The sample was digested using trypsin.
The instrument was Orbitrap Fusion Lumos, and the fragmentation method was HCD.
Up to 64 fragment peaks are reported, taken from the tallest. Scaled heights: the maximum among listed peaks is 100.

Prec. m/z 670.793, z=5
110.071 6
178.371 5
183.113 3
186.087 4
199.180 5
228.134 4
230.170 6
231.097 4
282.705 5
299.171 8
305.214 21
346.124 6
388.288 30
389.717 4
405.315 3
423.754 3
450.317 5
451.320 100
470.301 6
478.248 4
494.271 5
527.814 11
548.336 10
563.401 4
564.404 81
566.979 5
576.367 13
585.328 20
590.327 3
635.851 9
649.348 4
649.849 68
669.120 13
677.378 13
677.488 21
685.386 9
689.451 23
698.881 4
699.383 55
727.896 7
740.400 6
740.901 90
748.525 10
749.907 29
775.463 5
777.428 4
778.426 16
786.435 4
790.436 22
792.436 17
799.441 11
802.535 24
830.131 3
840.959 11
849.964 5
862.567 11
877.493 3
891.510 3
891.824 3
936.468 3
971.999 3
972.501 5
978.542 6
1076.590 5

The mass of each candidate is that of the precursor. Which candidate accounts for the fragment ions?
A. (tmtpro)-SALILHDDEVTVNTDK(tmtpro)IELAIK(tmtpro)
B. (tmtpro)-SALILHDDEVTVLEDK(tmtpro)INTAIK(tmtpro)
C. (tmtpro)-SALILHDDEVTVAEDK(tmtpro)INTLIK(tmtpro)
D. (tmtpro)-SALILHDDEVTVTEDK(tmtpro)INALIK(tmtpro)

D - (tmtpro)-SALILHDDEVTVTEDK(tmtpro)INALIK(tmtpro).

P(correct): 99%
Peak annotations:
| m/z | ion |
|---|---|
| 451.320 | y1 |
| 564.404 | y2 |
| 282.705 | y2^2+ |
| 677.488 | y3 |
| 748.525 | y4 |
| 862.567 | y5 |
| 576.367 | b3 |
| 689.451 | b4 |
| 802.535 | b5 |
| 470.301 | b6^2+ |
| 527.814 | b7^2+ |
| 585.328 | b8^2+ |
| 649.849 | b9^2+ |
| 699.383 | b10^2+ |
| 749.907 | b11^2+ |
| 799.441 | b12^2+ |
| 849.964 | b13^2+ |
| 971.999 | b15^2+ |
| 792.436 | b16^3+ |
| 830.131 | b17^3+ |
| 891.824 | b19^3+ |
| 740.901 | b11-H2O^2+ |
| 790.436 | b12-H2O^2+ |
| 840.959 | b13-H2O^2+ |
| 186.087 | internal-NA |
| 228.134 | internal-IN |
| 231.097 | internal-TE |
| 299.171 | internal-INA |
| 346.124 | internal-TED |
| 548.336 | internal-DK(tmtpro) |
| 677.378 | internal-EDK(tmtpro) |
| 775.463 | internal-DK(tmtpro)IN |
| 778.426 | internal-TEDK(tmtpro) |
| 110.071 | imm H |
| 305.214 | tag ion |
| 972.501 | b15^2+ iso1 |